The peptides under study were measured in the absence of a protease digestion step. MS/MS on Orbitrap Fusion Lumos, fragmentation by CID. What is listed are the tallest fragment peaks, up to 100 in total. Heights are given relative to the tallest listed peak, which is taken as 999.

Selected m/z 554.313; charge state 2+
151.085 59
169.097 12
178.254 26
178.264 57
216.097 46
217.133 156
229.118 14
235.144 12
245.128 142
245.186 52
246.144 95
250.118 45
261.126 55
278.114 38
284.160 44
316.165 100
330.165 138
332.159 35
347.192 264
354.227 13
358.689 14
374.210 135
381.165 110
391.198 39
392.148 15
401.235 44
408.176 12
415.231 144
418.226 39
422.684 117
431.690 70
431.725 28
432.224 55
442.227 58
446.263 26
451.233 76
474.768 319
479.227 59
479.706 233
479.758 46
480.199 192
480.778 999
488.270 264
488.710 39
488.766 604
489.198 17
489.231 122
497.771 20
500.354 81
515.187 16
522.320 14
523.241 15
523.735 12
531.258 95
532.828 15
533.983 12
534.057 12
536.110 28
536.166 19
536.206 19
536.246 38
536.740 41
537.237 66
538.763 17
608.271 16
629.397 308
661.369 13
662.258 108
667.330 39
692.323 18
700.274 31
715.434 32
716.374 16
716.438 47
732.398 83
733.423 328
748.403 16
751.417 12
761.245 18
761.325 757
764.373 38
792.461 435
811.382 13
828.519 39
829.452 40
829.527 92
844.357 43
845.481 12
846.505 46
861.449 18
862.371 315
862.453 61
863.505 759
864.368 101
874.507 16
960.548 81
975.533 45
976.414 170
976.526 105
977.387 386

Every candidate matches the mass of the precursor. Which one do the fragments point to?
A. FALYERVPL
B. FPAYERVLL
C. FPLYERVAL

Option B: FPAYERVLL. In terms of matched b and y ions, the counts are 4 for A, 15 for B and 6 for C.

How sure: very strong
Fragment annotation: 217.13 -> a(2)+; 245.13 -> b(2)+; 245.19 -> y(2)+; 316.17 -> b(3)+; 332.16 -> int. PAY; 432.22 -> b(7)++; 451.23 -> a(4)+; 479.23 -> b(4)+; 479.76 -> b(8)-H2O++; 480.78 -> y(8)++; 488.77 -> b(8)++; 500.35 -> y(4)+; 608.27 -> b(5)+; 629.40 -> y(5)+; 716.37 -> int. PAYERV; 764.37 -> b(6)+; 792.46 -> y(6)+; 845.48 -> y(7)-H2O+; 863.51 -> y(7)+; 960.55 -> y(8)+; 976.53 -> b(8)+
Probable second peptide in the scan: HFDDFVTNL, 2+, precursor 554.26. Ions: 246.14 -> y(2)+; 347.19 -> y(3)+; 446.26 -> y(4)+; 515.19 -> b(4)+; 662.26 -> b(5)+; 761.33 -> b(6)+; 862.37 -> b(7)+; 976.41 -> b(8)+